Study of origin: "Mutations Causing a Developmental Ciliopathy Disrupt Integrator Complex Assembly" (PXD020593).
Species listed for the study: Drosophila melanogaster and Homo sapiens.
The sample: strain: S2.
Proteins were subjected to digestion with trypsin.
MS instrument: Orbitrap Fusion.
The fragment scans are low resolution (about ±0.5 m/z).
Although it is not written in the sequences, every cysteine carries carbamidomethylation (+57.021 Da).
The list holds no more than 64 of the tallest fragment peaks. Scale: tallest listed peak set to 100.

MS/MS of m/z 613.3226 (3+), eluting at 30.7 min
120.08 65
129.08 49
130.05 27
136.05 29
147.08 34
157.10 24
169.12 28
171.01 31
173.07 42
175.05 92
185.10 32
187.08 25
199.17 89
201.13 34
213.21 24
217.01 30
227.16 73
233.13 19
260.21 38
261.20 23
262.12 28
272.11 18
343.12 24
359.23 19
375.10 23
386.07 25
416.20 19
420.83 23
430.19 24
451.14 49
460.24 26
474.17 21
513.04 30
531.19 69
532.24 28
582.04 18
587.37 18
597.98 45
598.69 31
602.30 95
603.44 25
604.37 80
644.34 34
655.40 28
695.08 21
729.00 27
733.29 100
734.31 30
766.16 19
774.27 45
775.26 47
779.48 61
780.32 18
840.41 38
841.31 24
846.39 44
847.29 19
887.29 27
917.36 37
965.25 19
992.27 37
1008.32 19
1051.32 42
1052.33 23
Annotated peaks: imm F 120.08, y1-18 129.08, y1 147.08, a2 199.17, b2 227.16, y2 260.21, y3 359.23, y4 430.19, y5 531.19, y5 13C 532.24, y6 602.30, y6 13C 603.44, y7 733.29, y7 13C 734.31, b8-18 774.27, y8 846.39, y8 13C 847.29, y9 917.36, b10 992.27
Call: IIFGGGCSEALMATAVLK
How sure: firm
Alternatives: nothing close
Mods: only the fixed ones
Elemental formula: C81H136N20O24S2
Monoisotopic mass: 1836.9478 Da
Precursor mass error: -1.0 ppm
Intensity explained: 40%
Cleavages seen: 10 of 17
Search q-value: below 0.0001
Protein's organism: Drosophila melanogaster